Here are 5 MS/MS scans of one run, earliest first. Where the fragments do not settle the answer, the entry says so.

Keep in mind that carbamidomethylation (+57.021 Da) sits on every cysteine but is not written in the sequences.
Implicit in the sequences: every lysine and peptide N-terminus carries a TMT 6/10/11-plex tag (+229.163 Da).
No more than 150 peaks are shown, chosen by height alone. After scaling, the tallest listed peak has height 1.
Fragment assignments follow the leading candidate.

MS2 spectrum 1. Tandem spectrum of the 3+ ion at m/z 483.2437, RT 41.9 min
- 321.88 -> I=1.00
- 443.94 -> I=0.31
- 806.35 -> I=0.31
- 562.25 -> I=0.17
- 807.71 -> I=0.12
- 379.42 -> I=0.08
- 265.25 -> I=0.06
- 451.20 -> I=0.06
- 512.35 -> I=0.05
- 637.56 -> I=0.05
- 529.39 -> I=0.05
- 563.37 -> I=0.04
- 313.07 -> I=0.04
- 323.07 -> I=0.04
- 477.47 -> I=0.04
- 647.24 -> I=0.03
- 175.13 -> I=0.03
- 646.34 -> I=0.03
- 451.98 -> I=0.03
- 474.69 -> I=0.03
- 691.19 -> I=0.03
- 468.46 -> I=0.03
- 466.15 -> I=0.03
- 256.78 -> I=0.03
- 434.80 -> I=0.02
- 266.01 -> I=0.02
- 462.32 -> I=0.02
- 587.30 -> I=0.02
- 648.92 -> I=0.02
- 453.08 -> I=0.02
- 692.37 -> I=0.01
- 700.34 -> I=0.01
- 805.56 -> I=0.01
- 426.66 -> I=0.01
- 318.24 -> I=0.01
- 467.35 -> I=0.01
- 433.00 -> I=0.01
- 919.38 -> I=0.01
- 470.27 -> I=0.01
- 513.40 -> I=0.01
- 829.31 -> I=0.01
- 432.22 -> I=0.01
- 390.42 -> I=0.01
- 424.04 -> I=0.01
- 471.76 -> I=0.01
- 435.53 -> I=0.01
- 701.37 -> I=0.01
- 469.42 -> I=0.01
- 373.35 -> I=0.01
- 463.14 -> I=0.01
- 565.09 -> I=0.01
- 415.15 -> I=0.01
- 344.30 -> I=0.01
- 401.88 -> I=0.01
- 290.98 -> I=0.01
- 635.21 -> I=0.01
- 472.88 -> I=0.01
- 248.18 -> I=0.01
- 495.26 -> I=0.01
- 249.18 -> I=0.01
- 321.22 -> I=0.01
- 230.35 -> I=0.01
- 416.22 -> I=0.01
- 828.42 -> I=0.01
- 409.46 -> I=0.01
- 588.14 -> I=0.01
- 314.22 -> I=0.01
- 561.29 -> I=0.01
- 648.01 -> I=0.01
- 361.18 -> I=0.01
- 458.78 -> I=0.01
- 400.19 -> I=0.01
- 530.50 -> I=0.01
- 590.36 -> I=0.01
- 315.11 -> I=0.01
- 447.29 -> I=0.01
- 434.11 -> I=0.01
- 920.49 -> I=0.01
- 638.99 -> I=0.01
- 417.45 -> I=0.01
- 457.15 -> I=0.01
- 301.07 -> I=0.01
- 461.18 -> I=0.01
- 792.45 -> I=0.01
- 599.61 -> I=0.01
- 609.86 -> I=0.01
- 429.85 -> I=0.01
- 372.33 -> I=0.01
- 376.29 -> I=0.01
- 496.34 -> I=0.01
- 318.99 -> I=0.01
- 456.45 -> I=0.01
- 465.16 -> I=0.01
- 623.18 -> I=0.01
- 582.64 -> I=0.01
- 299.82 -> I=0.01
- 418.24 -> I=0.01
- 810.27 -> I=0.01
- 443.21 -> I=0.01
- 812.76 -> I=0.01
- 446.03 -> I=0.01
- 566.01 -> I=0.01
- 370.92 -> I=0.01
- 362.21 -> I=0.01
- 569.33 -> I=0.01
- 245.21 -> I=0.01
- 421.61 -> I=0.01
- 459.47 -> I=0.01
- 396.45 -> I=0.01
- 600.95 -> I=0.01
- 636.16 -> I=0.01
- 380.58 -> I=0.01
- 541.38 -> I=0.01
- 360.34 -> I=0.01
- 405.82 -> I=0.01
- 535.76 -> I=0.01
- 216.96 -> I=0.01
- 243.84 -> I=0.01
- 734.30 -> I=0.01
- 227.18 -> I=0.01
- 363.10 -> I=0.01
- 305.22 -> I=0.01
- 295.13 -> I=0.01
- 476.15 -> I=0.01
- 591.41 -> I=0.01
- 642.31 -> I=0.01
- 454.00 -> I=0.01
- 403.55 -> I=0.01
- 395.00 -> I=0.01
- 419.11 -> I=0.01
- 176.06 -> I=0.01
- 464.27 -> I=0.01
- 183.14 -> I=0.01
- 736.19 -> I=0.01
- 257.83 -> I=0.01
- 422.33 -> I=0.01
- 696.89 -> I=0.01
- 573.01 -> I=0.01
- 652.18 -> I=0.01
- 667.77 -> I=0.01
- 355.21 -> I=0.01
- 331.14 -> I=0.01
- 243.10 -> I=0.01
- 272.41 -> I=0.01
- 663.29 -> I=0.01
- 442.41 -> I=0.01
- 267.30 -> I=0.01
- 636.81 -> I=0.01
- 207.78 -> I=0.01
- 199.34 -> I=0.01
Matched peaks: 175.13: y_1 | 265.25: y_4++ | 321.88: y_5++ | 379.42: y_6++ | 434.80: y_7-H2O++ | 443.94: y_7++ | 451.20: b_6-H2O++ | 512.35: y_4-NH3 | 513.40: y_4-NH3 13C | 529.39: y_4 | 530.50: y_4 13C | 562.25: b_3 | 563.37: b_3 13C | 637.56: b_9++ | 691.19: b_4 | 692.37: b_4 13C | 806.35: b_5
ID: CGDEDLPTRR 0.98
Theoretical neutral mass: 1446.7088 Da; Precursor error: +0.3 ppm; Backbone bonds with an ion: 5 of 9; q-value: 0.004; Species: Paratrimastix pyriformis; Stretches of unproven order: C1-D3, P7-R9

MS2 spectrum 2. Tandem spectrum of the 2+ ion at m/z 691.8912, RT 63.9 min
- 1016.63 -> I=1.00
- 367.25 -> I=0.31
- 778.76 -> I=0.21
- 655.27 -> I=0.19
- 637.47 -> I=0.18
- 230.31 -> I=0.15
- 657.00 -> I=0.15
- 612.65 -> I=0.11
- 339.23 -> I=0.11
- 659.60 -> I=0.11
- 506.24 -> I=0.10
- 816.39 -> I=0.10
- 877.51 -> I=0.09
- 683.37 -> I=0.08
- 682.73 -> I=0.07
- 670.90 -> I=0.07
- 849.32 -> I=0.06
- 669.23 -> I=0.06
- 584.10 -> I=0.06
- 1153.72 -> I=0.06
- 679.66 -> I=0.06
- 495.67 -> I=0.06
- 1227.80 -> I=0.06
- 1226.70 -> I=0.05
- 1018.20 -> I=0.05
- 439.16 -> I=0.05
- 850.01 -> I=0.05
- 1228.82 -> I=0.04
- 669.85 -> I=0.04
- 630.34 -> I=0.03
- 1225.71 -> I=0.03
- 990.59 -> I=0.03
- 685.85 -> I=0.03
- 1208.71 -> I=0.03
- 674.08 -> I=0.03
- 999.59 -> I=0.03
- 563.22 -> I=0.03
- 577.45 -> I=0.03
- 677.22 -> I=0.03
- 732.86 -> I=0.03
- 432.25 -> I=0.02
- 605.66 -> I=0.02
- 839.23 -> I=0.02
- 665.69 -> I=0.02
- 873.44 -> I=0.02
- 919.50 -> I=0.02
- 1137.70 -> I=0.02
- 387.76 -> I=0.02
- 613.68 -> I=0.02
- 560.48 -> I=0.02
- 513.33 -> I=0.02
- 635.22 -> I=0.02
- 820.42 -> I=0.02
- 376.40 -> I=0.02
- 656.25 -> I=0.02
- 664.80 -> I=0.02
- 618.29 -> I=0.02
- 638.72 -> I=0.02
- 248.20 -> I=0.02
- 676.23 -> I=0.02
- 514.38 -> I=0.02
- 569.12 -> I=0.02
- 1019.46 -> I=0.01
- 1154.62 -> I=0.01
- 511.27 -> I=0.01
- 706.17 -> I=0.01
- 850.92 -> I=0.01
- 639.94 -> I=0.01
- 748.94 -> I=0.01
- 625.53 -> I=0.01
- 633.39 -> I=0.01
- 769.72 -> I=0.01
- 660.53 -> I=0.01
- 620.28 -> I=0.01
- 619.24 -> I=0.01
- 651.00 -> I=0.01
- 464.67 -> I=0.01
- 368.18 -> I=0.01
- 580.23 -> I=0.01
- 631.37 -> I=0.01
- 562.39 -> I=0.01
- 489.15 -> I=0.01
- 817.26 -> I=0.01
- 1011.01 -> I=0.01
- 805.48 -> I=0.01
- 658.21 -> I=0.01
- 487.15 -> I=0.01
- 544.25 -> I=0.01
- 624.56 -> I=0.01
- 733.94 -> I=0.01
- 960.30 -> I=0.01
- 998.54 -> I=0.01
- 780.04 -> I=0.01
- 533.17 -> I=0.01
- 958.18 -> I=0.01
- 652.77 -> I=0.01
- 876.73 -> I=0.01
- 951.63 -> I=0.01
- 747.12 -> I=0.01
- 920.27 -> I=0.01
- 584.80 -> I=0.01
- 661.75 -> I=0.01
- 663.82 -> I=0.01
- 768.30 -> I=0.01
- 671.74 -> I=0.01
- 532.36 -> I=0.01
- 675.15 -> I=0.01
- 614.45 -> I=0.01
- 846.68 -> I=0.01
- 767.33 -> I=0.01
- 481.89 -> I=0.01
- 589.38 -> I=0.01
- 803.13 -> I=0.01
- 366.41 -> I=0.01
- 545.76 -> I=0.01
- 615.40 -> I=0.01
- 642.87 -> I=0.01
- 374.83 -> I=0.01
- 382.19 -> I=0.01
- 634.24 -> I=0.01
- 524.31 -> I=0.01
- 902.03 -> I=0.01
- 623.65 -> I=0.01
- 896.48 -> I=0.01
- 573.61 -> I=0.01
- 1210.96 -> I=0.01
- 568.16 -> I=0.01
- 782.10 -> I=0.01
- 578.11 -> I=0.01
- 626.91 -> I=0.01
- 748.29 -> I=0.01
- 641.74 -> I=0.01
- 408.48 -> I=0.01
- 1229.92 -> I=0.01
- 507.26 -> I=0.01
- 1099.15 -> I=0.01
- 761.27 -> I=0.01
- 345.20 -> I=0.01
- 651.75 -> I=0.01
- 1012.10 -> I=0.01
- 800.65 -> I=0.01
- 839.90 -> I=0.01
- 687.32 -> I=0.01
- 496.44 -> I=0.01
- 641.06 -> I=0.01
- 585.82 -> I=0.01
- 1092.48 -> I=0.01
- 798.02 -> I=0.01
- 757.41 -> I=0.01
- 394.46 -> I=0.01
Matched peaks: 339.23: a_1 | 367.25: b_1 | 368.18: b_1 13C | 506.24: y_4 | 507.26: y_4 13C | 563.22: b_3 | 659.60: b_4-H2O | 660.53: b_4-H2O 13C | 677.22: b_4 | 877.51: b_6 | 919.50: y_8 | 990.59: b_7 | 999.59: y_9-NH3 | 1016.63: y_9 | 1137.70: b_8 | 1208.71: b_9
ID: HPVNAELFAR 0.99
Theoretical neutral mass: 1381.7669 Da; Precursor error: +0.7 ppm; Backbone bonds with an ion: 8 of 9; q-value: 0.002; Species: Paratrimastix pyriformis; Stretches of unproven order: A5-E6

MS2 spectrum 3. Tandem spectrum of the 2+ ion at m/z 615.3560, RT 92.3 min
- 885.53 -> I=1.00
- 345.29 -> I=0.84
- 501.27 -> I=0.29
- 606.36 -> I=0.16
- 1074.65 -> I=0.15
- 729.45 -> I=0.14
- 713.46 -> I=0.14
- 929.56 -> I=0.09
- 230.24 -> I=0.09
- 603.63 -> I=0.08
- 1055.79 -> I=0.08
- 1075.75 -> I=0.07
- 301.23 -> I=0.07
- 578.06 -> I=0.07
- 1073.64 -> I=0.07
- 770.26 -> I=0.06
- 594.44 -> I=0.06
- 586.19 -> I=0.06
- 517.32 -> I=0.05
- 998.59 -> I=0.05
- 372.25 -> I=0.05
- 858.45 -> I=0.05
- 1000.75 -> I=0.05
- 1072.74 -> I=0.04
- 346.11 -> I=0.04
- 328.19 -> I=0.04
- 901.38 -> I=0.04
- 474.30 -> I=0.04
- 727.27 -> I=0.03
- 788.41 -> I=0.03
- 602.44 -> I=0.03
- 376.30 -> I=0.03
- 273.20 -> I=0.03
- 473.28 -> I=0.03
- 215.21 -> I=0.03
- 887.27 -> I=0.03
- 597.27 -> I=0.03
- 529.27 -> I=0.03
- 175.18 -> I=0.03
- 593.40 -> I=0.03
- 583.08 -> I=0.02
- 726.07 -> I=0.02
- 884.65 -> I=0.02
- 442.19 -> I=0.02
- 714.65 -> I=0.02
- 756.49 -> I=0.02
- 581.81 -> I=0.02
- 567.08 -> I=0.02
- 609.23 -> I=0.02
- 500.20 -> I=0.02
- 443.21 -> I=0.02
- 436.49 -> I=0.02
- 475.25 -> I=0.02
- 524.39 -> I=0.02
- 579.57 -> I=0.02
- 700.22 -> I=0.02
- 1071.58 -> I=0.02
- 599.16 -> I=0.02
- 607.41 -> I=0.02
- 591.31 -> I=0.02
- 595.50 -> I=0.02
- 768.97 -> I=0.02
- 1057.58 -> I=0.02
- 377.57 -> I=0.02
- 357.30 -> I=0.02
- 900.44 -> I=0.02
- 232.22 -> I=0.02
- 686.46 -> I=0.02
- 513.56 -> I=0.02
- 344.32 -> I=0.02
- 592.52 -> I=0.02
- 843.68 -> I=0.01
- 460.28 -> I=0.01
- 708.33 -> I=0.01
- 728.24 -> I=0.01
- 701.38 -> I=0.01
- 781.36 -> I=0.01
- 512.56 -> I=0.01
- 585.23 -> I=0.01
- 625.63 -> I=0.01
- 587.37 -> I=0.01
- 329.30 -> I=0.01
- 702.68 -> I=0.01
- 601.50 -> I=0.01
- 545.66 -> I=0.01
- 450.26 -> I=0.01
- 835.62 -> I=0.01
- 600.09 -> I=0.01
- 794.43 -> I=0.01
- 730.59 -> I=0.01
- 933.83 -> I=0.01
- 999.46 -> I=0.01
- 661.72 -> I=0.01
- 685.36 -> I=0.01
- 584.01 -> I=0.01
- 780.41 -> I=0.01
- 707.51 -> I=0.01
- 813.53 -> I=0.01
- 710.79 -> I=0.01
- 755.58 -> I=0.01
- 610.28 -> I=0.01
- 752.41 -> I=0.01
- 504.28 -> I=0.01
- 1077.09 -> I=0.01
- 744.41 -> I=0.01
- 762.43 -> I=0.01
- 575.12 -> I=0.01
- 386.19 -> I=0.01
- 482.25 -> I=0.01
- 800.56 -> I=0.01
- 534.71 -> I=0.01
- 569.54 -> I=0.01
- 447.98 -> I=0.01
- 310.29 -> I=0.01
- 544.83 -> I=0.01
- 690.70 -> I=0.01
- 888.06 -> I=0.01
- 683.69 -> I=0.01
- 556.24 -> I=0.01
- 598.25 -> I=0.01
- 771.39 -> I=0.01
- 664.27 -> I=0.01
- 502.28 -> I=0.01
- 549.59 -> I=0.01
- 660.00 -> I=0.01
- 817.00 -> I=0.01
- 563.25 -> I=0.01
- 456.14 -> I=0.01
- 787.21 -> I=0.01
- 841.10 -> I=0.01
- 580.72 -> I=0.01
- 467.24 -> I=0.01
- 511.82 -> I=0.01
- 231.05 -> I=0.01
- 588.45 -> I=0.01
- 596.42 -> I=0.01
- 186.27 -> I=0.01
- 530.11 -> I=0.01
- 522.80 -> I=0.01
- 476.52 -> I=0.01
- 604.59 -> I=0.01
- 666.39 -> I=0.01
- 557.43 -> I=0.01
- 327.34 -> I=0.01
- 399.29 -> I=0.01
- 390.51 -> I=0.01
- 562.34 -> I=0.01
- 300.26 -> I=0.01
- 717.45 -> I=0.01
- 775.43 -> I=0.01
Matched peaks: 175.18: y_1 | 215.21: y_2-NH3 | 273.20: a_1 | 301.23: b_1 | 328.19: y_3-NH3 | 345.29: y_3 | 372.25: b_2 | 442.19: y_4-H2O | 473.28: a_3 | 500.20: y_5-NH3 | 501.27: b_3 | 502.28: b_3 13C | 517.32: y_5 | 606.36: precursor-H2O++ | 713.46: b_5 | 714.65: b_5 13C | 729.45: y_7 | 730.59: y_7 13C | 858.45: y_8 | 885.53: b_7 | 929.56: y_9 | 998.59: b_8 | 999.46: b_8 13C
ID: AAELVGDLGR 0.98
Theoretical neutral mass: 1228.6978 Da; Precursor error: -0.3 ppm; Backbone bonds with an ion: 7 of 9; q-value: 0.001; Species: Paratrimastix pyriformis; Stretches of unproven order: L4-V5, G6-D7

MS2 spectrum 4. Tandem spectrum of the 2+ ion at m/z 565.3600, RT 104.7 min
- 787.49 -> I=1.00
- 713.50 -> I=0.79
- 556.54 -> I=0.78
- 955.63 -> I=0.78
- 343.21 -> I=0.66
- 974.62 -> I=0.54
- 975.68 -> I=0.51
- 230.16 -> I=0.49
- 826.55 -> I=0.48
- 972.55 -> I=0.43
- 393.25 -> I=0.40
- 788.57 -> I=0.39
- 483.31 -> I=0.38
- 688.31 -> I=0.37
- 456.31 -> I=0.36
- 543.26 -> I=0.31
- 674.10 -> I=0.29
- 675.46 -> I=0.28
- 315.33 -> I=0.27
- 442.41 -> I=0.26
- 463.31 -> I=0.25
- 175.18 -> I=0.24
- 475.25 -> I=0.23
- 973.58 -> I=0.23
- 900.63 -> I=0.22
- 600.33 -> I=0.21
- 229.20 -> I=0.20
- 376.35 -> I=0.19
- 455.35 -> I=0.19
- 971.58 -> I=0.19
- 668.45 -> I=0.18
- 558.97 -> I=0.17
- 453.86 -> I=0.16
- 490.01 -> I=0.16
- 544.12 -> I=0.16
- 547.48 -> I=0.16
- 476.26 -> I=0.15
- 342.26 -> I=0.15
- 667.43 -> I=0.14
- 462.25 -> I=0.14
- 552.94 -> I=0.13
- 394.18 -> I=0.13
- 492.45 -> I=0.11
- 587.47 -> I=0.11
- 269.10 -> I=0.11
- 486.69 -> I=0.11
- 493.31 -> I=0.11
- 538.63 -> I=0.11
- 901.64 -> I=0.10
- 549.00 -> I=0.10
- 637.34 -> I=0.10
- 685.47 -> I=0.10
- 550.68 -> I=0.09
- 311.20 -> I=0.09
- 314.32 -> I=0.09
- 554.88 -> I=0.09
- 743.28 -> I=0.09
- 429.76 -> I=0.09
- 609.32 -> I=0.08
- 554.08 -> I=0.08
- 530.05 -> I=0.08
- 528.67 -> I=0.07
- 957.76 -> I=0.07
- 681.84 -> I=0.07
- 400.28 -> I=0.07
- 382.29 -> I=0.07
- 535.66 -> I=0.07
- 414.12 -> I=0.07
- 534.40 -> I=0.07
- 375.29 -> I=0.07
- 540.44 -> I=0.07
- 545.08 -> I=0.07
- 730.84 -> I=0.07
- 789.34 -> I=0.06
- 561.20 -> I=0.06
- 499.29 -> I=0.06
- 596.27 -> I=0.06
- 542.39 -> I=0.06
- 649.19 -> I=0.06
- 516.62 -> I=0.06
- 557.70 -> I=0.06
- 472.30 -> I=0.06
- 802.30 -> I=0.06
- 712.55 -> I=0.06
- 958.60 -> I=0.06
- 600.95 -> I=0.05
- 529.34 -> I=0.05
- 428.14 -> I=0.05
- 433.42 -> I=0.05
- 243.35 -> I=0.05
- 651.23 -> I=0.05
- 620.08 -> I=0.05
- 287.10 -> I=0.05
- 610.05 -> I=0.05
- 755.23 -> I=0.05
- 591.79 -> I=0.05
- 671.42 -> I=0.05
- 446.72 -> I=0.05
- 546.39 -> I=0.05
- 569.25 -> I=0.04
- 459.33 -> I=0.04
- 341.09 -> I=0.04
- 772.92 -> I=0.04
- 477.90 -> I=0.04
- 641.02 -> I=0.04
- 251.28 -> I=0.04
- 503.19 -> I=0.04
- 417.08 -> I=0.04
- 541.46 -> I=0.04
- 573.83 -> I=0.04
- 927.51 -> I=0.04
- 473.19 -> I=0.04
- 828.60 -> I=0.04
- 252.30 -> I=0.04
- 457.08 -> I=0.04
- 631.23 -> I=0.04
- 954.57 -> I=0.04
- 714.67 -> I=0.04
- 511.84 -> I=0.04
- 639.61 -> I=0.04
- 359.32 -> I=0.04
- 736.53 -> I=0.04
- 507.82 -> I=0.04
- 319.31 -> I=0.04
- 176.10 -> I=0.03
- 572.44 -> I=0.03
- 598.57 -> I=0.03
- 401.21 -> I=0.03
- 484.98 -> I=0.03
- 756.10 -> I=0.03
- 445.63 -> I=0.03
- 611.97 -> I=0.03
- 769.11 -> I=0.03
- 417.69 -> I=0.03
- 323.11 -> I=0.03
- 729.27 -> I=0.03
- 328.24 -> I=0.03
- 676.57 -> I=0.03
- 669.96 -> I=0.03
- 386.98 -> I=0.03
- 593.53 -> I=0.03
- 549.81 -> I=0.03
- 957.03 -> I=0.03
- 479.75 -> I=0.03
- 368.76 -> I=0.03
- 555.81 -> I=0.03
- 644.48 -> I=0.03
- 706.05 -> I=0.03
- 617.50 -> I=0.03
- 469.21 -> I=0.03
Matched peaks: 175.18: y_1 | 315.33: a_1 | 343.21: b_1 | 400.28: y_3-NH3 | 442.41: b_2 | 543.26: b_3 | 556.54: precursor-H2O++ | 587.47: y_5 | 600.33: b_4 | 671.42: y_6-NH3 | 685.47: a_5 | 688.31: y_6 | 713.50: b_5 | 714.67: b_5 13C | 787.49: y_7 | 788.57: y_7 13C | 826.55: b_6 | 955.63: b_7
ID: LVTGLLER 0.90
Theoretical neutral mass: 1128.7069 Da; Precursor error: -1.3 ppm; Backbone bonds with an ion: 7 of 7; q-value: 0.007; Species: Paratrimastix pyriformis; Stretches of unproven order: none

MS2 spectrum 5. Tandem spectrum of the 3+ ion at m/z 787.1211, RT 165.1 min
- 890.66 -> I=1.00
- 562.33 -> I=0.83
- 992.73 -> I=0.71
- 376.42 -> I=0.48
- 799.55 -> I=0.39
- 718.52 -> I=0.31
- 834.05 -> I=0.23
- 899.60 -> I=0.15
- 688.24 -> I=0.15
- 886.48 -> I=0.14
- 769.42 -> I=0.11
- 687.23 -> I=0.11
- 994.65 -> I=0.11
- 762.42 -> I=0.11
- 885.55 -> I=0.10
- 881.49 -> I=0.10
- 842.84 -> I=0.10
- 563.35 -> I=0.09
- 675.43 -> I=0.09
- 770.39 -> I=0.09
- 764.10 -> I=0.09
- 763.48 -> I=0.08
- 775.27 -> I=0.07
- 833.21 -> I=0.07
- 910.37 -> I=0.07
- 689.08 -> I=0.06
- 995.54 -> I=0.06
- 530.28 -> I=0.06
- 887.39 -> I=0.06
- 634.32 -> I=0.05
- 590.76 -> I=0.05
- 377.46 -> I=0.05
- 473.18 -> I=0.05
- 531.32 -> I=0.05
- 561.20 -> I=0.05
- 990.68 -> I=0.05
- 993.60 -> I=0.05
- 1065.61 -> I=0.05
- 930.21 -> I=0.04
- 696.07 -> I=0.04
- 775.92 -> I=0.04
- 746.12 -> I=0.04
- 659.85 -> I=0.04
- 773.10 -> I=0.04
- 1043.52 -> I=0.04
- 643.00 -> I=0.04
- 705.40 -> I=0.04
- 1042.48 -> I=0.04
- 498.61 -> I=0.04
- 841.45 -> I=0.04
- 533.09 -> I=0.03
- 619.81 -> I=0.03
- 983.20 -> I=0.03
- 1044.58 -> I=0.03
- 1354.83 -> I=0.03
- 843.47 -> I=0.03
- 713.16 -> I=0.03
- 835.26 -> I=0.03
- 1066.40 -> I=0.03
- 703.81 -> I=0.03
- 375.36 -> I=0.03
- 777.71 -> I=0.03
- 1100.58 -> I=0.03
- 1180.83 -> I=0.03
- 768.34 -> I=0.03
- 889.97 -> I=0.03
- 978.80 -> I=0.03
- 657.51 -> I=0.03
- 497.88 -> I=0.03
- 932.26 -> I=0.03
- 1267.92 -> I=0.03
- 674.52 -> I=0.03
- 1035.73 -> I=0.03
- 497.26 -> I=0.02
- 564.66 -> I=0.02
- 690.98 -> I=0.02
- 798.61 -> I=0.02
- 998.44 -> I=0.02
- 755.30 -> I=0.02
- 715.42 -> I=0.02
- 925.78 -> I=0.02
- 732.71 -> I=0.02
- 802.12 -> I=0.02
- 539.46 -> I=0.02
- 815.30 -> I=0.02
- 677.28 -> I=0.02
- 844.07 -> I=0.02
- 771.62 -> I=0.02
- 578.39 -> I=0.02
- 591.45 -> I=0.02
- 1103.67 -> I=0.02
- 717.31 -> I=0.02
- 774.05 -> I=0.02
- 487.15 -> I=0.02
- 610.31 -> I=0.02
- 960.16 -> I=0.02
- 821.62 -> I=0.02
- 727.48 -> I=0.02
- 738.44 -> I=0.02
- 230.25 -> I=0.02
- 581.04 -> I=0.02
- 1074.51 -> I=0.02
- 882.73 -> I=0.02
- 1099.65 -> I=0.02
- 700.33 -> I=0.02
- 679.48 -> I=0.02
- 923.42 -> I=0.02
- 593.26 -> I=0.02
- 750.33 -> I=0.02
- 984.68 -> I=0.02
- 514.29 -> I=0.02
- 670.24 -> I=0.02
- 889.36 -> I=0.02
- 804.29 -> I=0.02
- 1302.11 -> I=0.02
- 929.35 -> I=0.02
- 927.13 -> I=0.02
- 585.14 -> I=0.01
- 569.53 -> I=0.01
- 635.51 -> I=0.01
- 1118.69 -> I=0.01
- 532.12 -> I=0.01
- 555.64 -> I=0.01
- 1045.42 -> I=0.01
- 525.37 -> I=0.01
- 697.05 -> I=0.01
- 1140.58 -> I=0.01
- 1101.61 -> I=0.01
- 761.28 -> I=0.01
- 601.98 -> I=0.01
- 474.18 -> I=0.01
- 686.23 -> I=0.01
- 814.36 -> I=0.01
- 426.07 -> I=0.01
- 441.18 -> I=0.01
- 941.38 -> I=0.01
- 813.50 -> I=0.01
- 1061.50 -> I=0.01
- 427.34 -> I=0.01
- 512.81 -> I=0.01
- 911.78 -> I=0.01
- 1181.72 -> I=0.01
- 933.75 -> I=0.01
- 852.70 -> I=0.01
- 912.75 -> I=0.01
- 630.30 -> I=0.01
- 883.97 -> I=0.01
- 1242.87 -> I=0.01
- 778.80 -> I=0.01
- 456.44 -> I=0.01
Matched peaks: no assignments
ID: no peptide assigned

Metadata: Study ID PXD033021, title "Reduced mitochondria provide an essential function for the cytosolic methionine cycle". The biological source of the sample is Paratrimastix pyriformis. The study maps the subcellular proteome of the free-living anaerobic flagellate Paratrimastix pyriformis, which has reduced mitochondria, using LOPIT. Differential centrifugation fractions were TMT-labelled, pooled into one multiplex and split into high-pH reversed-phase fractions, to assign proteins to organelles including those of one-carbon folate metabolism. Recorded for this sample: material: cells; tmt channels: differential centrifugation subcellular fractions (LOPIT). Cleavage enzyme: trypsin. Fragment spectra were generated by CID and measured on Orbitrap Fusion. Fragment m/z values are accurate only to about 0.5.